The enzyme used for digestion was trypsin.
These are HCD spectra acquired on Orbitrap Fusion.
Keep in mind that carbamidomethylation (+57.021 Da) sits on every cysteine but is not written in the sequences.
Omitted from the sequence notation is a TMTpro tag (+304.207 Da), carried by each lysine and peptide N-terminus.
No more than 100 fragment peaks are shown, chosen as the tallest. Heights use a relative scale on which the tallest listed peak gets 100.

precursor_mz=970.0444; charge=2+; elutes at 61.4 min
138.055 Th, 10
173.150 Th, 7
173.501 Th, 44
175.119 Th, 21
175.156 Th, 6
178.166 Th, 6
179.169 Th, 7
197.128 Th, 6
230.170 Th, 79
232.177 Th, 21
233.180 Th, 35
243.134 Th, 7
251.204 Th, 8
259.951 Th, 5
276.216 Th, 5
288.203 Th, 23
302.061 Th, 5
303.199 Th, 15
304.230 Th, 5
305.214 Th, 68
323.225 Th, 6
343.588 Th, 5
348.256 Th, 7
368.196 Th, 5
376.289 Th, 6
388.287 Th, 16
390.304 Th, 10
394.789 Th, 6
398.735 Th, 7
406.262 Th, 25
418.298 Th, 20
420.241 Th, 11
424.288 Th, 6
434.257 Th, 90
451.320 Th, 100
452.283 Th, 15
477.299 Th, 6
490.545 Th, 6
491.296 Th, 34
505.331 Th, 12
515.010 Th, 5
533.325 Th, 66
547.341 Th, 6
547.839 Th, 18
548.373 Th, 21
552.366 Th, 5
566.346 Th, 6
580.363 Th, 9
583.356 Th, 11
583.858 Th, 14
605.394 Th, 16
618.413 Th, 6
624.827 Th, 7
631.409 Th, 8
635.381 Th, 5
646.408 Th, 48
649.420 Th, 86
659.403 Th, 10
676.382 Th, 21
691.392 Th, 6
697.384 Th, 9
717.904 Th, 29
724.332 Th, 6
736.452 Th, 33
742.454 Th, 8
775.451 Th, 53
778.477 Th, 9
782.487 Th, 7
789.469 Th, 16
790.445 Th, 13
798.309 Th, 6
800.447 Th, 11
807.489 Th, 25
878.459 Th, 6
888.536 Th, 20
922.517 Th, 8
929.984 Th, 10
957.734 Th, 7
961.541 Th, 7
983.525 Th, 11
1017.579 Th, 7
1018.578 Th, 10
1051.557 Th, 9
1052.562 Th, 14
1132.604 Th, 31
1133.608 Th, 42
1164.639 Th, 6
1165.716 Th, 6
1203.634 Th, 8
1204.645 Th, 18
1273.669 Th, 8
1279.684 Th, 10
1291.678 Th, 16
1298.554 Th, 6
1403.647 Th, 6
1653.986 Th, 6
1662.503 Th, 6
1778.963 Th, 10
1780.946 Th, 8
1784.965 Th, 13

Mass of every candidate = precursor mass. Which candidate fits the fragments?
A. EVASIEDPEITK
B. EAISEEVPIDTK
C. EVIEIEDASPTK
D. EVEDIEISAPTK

Choose C, EVIEIEDASPTK.

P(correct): 99%
Matched peaks: 305.214 [intact tag] | 406.262 [a(1)] | 434.257 [b(1)] | 451.320 [y(1)] | 505.331 [a(2)] | 533.325 [b(2)] | 552.366 [y(2)] | 618.413 [a(3)] | 631.409 [y(3)-18] | 646.408 [b(3)] | 649.420 [y(3)] | 736.452 [y(4)] | 775.451 [b(4)] | 807.489 [y(5)] | 888.536 [b(5)] | 922.517 [y(6)] | 961.541 [precursor-17(2+)] | 1017.579 [b(6)] | 1051.557 [y(7)] | 1132.604 [b(7)] | 1133.608 [b(7)+i] | 1164.639 [y(8)] | 1203.634 [b(8)]